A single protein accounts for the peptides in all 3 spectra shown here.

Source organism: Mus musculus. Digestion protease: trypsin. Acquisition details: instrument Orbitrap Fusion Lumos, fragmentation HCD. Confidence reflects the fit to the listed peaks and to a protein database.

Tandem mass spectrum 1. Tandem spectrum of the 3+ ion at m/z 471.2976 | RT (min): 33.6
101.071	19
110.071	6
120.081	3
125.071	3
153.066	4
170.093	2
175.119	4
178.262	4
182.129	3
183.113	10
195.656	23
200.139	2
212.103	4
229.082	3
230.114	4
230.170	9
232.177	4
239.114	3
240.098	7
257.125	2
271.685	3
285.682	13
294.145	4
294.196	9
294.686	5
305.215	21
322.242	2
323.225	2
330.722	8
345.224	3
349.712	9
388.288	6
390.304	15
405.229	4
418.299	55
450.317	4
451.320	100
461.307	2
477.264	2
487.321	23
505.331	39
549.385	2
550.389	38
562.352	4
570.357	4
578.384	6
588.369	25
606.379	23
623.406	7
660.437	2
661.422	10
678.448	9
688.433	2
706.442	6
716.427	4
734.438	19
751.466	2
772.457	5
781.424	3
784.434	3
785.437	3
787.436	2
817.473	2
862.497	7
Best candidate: [TMTpro]-ISTQQVK[TMTpro]
Certainty: 99%
Alternative assignments: n/a
Peak assignments: 101.071 Imm-Q; 212.103 int. TQ-H2O; 230.114 int. TQ; 257.125 int. QQ; 305.215 intact tag; 390.304 a(1); 418.299 b(1); 451.320 y(1); 487.321 b(2)-H2O; 505.331 b(2); 550.389 y(2); 578.384 a(3); 588.369 b(3)-H2O; 606.379 b(3); 660.437 y(3)-H2O; 661.422 y(3)-NH3; 678.448 y(3); 706.442 precursor 2+; 716.427 b(4)-H2O; 734.438 b(4); 862.497 b(5)

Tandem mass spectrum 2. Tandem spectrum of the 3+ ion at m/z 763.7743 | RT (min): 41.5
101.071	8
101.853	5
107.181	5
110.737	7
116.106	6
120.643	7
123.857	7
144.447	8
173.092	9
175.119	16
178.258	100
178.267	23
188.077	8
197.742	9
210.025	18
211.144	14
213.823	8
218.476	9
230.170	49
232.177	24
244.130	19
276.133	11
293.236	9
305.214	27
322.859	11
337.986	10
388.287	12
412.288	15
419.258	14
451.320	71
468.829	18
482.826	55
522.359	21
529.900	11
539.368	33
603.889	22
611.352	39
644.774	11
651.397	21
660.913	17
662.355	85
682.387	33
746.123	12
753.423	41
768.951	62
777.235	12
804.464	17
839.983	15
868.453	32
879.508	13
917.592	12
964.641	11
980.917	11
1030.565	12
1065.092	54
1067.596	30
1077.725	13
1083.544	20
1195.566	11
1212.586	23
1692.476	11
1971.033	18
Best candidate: [TMTpro]-NK[TMTpro]LIENTDAAC[Carbamidomethyl]K[TMTpro]
Certainty: 99%
Alternative assignments: n/a
Peak assignments: 305.214 intact tag; 419.258 b(1); 451.320 y(1); 482.826 b(3) 2+; 539.368 b(4) 2+; 603.889 b(5) 2+; 611.352 y(2); 660.913 b(6) 2+; 682.387 y(3); 753.423 y(4); 768.951 b(8) 2+; 804.464 b(9) 2+; 839.983 b(10) 2+; 868.453 y(5); 964.641 b(3); 1077.725 b(4); 1083.544 y(7); 1195.566 y(8)-NH3; 1212.586 y(8)

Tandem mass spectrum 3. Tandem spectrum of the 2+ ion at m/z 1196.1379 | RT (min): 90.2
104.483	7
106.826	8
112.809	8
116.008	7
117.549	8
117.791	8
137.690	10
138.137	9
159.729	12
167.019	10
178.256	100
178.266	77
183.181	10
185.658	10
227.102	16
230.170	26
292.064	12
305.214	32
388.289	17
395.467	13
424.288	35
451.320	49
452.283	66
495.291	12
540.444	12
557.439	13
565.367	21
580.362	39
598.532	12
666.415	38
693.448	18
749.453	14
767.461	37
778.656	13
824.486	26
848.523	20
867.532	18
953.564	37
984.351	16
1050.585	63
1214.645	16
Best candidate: [TMTpro]-FLTTVSMEQPEMLEK[TMTpro]
Certainty: 90%
Alternative assignments: n/a
Peak assignments: 227.102 int. PE; 305.214 intact tag; 424.288 a(1); 451.320 y(1); 452.283 b(1); 565.367 b(2); 580.362 y(2); 666.415 b(3); 693.448 y(3); 749.453 b(4)-H2O; 767.461 b(4); 824.486 y(4); 848.523 b(5)-H2O; 953.564 b(6); 1050.585 y(6)

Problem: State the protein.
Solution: Glutathione S-transferase kappa 1 (Gstk1, Q9DCM2).

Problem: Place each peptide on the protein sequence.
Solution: FLTTVSMEQPEMLEK (102-116), ISTQQVK (159-165), NKLIENTDAACK (166-177).

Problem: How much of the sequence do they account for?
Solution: 34/226 residues (15%).